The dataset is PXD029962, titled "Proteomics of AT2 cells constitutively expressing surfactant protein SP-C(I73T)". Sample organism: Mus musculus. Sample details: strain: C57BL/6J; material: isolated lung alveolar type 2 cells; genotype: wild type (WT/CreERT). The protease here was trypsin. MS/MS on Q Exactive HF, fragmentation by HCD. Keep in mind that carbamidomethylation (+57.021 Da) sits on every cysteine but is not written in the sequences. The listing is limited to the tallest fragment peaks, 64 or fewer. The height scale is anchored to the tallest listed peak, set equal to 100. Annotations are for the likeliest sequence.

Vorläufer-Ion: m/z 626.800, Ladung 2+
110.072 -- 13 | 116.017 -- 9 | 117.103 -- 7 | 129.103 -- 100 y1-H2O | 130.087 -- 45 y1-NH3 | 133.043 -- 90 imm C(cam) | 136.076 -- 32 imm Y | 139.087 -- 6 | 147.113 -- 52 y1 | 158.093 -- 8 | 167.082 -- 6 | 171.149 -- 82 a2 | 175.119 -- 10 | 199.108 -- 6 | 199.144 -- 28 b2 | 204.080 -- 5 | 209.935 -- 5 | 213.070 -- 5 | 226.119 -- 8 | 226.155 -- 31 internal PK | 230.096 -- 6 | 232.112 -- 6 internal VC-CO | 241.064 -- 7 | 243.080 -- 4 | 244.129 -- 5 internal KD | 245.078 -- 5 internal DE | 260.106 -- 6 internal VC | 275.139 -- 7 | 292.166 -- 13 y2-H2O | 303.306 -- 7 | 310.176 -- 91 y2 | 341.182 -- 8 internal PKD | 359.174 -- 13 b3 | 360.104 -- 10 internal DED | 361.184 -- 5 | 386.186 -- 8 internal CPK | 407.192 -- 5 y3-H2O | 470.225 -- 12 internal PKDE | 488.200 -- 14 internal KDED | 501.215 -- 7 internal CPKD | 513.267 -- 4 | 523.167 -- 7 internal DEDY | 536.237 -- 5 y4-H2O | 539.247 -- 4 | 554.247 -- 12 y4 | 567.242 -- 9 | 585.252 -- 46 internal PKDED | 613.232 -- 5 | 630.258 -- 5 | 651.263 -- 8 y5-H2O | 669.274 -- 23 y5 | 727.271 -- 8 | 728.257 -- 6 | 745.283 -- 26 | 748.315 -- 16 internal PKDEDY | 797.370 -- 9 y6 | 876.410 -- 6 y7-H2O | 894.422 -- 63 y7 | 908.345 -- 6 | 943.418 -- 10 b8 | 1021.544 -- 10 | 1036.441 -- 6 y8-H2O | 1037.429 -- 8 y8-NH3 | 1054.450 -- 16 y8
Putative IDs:
- VVCPKDEDYK	0.99
Modifications: only the fixed ones; Formula: C54H85N13O19S; Share of listed intensity explained: 81%; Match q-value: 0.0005; From protein: Heterogeneous nuclear ribonucleoprotein U (Hnrnpu, Q8VEK3); Position in protein: 581-590; Taxon: Mus musculus; Observed mass: 1251.585 Da; Cleavage: one end was not made by the enzyme